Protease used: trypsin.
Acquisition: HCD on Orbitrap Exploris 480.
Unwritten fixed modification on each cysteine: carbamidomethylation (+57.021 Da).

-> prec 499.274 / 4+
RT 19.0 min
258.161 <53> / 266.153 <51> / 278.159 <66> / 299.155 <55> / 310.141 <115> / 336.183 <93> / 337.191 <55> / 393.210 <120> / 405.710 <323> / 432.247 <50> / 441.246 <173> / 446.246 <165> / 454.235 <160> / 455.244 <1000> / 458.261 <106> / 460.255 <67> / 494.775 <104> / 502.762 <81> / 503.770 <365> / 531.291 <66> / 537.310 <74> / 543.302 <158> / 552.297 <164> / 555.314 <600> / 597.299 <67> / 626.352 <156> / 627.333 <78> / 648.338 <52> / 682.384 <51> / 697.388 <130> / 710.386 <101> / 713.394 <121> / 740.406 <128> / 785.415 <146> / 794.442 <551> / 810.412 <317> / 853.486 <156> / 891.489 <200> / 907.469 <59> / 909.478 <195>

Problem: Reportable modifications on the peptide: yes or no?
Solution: No, nothing to report.

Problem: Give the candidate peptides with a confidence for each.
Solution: KHASLTGDVPPPPAAPPDVK
Reliability: 99%

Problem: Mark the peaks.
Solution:
455.244 → b9++
555.314 → y5+
794.442 → y8+
503.770 → b10++
405.710 → b8++
810.412 → b8+
891.489 → y9+
909.478 → b9+
446.246 → y9++
552.297 → b11++
543.302 → y11++
626.352 → y6+
697.388 → y7+
310.141 → int(PPD)
458.261 → y4+
494.775 → y10++
336.183 → b10+++
537.310 → b5+
460.255 → int(PPPPA)
531.291 → int(PPPPAA)
278.159 → y5++

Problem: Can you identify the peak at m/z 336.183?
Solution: m/z 336.183 represents b10+++, namely the first 10 residues (KHASLTGDVP), charge 3+.

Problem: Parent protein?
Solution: Uncharacterized protein (MXAN_2454, Q1D9J9), residues 151 to 170.